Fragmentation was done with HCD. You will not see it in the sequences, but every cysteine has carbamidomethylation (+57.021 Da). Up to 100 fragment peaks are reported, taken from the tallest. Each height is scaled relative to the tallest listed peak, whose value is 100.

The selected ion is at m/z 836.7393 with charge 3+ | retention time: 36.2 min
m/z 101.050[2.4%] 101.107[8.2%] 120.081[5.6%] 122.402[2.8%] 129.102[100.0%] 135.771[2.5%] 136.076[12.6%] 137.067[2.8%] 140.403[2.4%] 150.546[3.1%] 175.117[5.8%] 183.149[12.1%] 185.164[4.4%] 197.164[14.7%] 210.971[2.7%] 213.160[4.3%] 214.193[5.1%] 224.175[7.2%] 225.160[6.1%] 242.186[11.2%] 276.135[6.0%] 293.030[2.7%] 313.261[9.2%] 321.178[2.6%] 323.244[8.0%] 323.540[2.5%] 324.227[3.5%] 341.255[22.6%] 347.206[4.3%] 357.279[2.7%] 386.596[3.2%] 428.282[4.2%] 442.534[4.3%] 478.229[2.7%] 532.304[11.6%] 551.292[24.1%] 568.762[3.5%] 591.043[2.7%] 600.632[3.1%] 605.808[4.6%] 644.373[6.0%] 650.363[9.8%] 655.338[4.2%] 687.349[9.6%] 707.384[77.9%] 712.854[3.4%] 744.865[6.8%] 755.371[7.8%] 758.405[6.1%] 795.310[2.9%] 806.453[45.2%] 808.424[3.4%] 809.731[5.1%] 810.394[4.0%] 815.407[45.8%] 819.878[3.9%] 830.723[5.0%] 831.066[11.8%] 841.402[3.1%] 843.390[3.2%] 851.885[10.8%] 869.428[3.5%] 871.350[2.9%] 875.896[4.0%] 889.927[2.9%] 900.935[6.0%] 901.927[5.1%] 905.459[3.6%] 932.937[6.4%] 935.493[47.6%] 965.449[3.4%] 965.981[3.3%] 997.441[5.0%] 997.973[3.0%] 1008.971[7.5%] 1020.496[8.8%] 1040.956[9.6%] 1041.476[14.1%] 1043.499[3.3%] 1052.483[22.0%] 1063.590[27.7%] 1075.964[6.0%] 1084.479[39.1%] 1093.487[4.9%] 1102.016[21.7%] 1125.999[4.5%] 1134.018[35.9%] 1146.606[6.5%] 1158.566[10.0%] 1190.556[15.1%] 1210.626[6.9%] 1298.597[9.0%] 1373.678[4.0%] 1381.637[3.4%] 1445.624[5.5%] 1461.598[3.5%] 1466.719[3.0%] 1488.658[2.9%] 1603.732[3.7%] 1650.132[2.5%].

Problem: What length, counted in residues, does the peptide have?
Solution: Residue count: 22.

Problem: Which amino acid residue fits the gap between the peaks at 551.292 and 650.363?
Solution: The difference is 99.071, which corresponds to valine (V), residue mass 99.068.

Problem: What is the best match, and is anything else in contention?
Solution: KLVSSENFDDYM[Oxidation]KEVGVGFATR (0.99)

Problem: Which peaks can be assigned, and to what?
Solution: 707.384 [y7], 935.493 [y9], 815.407 [precursor-CH4SO^3+], 806.453 [y8], 1084.479 [y19^2+], 1134.018 [y20^2+], 1063.590 [y10], 551.292 [y5], 341.255 [b3], 1052.483 [y19-CH4SO^2+], 1102.016 [y20-CH4SO^2+], 1190.556 [y21^2+], 136.076 [imm. Y], 831.066 [precursor-NH3^3+], 532.304 [y10^2+], 242.186 [b2], 851.885 [b14^2+], 1158.566 [b21-H2O^2+], 650.363 [y6], 1040.956 [y18^2+], 687.349 [y12^2+], 313.261 [a3], 1298.597 [b11], 1020.496 [b9], 101.107 [a1], 323.244 [b3-H2O], 1008.971 [y18-CH4SO^2+], 224.175 [b2-H2O], 1210.626 [y11], 744.865 [y13^2+], 932.937 [y16^2+], 758.405 [b7], 225.160 [b2-NH3], 900.935 [y16-CH4SO^2+], 1075.964 [y19-NH3^2+], 644.373 [b6], 276.135 [int. M[Oxidation]K], 175.117 [y1], 120.081 [imm. F], 1445.624 [b12], 214.193 [a2], 830.723 [precursor-H2O^3+], 997.441 [y17^2+], 605.808 [y11^2+], 185.164 [int. LV-CO], 347.206 [y3], 213.160 [int. LV], 428.282 [b4], 1373.678 [y12], 875.896 [y15^2+], 1603.732 [y14], 905.459 [b8], 324.227 [b3-NH3], 965.449 [y17-CH4SO^2+]

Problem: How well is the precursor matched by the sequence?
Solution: The calculated m/z comes out at 836.7407, for an error of -1.7 ppm.

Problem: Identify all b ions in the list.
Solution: b2, b3, b4, b6, b7, b8, b9, b11, b12 and b14.